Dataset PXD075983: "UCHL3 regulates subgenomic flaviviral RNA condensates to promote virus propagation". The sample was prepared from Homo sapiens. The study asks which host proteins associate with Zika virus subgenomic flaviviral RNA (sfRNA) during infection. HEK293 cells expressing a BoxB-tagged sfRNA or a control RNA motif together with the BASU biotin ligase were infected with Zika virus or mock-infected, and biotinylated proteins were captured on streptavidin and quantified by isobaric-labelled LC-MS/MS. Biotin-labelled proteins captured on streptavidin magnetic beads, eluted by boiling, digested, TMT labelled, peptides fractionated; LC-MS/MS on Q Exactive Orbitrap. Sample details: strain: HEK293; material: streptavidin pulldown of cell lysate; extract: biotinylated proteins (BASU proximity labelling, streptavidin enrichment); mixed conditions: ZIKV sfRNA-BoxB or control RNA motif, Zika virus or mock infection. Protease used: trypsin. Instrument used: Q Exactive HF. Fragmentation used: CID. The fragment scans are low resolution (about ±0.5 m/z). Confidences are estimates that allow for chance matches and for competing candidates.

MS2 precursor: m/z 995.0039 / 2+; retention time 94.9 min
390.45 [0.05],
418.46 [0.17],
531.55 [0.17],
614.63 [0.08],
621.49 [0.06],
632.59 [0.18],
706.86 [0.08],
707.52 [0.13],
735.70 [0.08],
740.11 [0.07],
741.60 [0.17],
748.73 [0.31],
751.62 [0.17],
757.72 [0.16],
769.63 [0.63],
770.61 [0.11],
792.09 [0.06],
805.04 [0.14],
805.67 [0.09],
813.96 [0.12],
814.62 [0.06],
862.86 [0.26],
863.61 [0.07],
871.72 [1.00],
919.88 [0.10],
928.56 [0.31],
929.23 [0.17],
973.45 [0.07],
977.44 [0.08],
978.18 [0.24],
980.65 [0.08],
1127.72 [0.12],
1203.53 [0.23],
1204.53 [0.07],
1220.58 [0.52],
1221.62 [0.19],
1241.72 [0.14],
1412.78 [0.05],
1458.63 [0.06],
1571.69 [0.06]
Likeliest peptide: (+304.21)-IITHPNFNGNTLDND
How sure: very high, 99%
PTMs: a TMTpro tag on the N-terminus
Chemical formula: C80[13C]7H134N22[15N]2O29
Intensity explained: 74%
Bonds covered: 11 of 14
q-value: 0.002
Organism: Sus scrofa
Measured neutral mass: 1987.993 Da
Peak labels:
mz,ion
390.45,a1+
418.46,b1+
531.55,b2+
614.63,b3-H2O+
621.49,b8++
632.59,b3+
741.60,a4+
748.73,y7+
751.62,b4-H2O+
757.72,b11++
769.63,b4+
770.61,b4+ M+1
871.72,b13++
928.56,b14++
980.65,b6+
1127.72,b7+
1203.53,y11-NH3+
1204.53,y11-NH3+ M+1
1220.58,y11+
1221.62,y11+ M+1
1241.72,b8+
1412.78,b10+
1458.63,y13+
1571.69,y14+